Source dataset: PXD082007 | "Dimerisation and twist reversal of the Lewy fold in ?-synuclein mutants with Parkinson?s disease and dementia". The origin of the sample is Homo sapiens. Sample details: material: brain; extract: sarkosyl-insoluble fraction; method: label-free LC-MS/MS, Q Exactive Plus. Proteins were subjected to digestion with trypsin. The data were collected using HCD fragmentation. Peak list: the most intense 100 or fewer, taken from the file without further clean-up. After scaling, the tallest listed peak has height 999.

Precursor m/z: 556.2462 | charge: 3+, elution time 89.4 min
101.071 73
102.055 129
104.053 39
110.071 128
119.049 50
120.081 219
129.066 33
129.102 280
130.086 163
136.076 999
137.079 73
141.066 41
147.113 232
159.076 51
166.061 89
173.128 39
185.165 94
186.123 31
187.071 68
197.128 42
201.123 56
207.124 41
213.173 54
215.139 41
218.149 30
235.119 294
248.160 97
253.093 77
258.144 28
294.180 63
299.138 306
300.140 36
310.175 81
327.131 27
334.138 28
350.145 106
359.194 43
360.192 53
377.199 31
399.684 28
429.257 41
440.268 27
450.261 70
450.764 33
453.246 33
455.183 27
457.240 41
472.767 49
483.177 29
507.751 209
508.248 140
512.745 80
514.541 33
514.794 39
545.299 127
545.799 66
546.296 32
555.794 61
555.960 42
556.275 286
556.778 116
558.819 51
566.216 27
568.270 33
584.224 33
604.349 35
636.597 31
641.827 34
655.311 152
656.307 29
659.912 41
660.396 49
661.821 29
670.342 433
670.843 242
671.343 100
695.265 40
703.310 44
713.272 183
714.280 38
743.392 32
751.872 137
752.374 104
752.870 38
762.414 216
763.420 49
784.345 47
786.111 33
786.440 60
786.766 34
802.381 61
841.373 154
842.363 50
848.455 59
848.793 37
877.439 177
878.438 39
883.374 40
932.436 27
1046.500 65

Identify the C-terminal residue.
That is lysine (K).

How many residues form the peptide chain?
Its length is 14 residues.

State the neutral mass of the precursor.
The calculation (m/z − 1.00728) × 3 returns 1665.717 Da.

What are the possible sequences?
1. TEHSEELGEFMETK: near certain, 99%

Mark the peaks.
imm. E: 102.06
imm. M: 104.05
imm. H: 110.07
imm. F: 120.08
y1-H2O: 129.10
y1-NH3: 130.09
y1: 147.11
y2: 248.16
int GEF: 334.14
b3-H2O: 350.15
y3-H2O: 359.19
y3: 377.20
b4: 455.18
int EHSE: 483.18
b5-H2O: 566.22
b5: 584.22
y5: 655.31
b6-H2O: 695.27
b6: 713.27
b6 isotope: 714.28
y6: 784.35
y7: 841.37
b8: 883.37

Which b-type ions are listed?
b4, b5, b6 and b8.

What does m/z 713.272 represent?
The signal at m/z 713.272 corresponds to b6, namely the first 6 residues (TEHSEE), charge 1+.

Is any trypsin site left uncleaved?
The peptide contains none.